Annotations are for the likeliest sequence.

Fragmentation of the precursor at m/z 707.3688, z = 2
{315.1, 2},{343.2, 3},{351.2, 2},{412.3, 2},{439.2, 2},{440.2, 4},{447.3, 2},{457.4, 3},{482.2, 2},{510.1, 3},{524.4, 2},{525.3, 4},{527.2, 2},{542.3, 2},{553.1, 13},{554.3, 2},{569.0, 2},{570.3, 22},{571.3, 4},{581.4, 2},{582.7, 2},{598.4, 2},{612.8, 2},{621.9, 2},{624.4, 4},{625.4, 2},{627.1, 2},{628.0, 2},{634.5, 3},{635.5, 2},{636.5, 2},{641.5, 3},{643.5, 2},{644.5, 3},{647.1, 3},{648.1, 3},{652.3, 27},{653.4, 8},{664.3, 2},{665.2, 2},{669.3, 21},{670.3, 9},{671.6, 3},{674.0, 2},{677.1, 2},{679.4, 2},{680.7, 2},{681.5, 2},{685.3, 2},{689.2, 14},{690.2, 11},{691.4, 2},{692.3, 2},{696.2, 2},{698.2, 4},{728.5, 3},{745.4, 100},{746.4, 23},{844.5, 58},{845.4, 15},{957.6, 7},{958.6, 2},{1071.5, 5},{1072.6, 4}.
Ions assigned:
m/z 447.3: y_5
m/z 745.4: y_8 +PNS
m/z 844.5: y_9 +V
m/z 957.6: y_10 +I
m/z 1071.5: y_11 +N
m/z 343.2: b_4
m/z 570.3: b_6 +NI
m/z 669.3: b_7 +V
m/z 440.2: b_5-NH3
m/z 553.1: b_6-NH3
m/z 652.3: b_7-NH3
m/z 542.3: a_6
m/z 641.5: a_7
m/z 554.3: b_6-NH3 iso1
m/z 571.3: b_6 iso1
m/z 653.4: b_7-NH3 iso1
m/z 670.3: b_7 iso1
m/z 746.4: y_8 iso1
m/z 845.4: y_9 iso1
m/z 958.6: y_10 iso1
m/z 1072.6: y_11 iso1
First choice: AAAENIVPNSTGAAK (0.99)
Modified residues: none | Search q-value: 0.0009 | Observed mass: 1412.723 Da

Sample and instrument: Protease for the digest: trypsin. For these measurements the instrument was LTQ Orbitrap Velos and fragmentation was done by CID. The fragment scans are low resolution (about ±0.5 m/z).